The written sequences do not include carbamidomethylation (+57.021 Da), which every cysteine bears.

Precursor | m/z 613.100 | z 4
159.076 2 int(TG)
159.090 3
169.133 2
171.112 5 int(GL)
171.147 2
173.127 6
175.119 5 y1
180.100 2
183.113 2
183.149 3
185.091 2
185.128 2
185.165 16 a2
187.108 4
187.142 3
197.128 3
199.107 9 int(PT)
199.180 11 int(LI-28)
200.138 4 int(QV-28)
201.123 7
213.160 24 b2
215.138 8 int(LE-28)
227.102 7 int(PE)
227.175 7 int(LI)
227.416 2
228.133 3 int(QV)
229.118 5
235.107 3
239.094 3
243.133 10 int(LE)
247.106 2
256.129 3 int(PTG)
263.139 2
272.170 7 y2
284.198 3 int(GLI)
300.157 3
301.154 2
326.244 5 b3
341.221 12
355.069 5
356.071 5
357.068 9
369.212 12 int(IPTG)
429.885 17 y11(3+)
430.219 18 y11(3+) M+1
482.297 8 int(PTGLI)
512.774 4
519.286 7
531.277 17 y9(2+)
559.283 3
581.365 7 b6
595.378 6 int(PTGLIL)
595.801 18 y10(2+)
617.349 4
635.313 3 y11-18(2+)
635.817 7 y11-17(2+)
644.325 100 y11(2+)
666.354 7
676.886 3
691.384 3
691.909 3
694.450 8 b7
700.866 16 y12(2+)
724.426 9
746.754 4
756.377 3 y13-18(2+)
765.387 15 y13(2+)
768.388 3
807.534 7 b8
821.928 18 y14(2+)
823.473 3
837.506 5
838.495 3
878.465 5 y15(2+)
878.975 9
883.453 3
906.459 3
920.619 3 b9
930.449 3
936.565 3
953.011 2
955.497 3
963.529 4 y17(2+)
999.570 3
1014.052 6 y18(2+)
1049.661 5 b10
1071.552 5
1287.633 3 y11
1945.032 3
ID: VLIPTGLILEIPEGYEGQVRPR
P(correct): 0.99
Chemical formula: C112H185N29O32; Calculated monoisotopic mass: 2448.3740 Da; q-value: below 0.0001; Protein match: Deoxyuridine 5'-triphosphate nucleotidohydrolase (dut, O66592); Organism: Aquifex aeolicus

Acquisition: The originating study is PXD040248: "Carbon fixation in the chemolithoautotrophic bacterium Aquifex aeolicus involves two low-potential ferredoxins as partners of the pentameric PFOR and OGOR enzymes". Taxon: Aquifex aeolicus. Recorded for this sample: strain: VF5; material: cells; medium: SME mineral medium with thiosulfate under H2/CO2; time: late exponential phase; extract: total protein extract (5% SDS), S-Trap digestion. Protein digestion was performed with trypsin. The fragmentation method was HCD, and the measurements were made on Q Exactive.